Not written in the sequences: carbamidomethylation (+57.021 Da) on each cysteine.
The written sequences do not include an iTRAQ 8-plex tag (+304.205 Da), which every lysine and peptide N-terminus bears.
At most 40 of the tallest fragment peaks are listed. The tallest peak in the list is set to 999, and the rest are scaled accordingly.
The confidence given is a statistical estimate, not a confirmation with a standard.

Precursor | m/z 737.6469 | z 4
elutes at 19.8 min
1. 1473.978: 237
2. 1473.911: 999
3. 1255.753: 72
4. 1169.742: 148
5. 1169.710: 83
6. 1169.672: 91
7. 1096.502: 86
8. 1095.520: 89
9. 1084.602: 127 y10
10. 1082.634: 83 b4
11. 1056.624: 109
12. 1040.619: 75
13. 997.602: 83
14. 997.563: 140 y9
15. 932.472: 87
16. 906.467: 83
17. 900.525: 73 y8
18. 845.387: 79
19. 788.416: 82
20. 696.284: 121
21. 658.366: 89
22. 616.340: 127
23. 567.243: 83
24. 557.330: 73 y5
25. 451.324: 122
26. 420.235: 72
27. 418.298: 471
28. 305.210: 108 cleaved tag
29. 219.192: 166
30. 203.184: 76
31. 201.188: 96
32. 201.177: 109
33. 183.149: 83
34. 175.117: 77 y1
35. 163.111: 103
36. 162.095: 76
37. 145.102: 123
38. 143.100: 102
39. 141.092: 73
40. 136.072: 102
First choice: KANCPSAGGNANLSPLETLTPAR
Match probability: 0.90
Other contenders: nothing close
Modified residues: only the fixed ones | Chemical formula: C111[13C]14H211N37[15N]2O40S | Error: -7.5 ppm | Bond coverage: 6 of 22 | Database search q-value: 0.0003 | Protein: Peroxidase (Ahy_A08g039956, A0A445BYE3) | Taxon: Arachis hypogaea

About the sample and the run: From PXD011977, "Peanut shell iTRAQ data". The biological material was derived from Arachis hypogaea. Recorded for this sample: run type: fraction series; material: shell; extract: high-pH reversed-phase peptide fraction; itraq channels: mixed treatment conditions. The proteins were cleaved with trypsin. The mass spectrometer used for acquisition was TripleTOF 5600.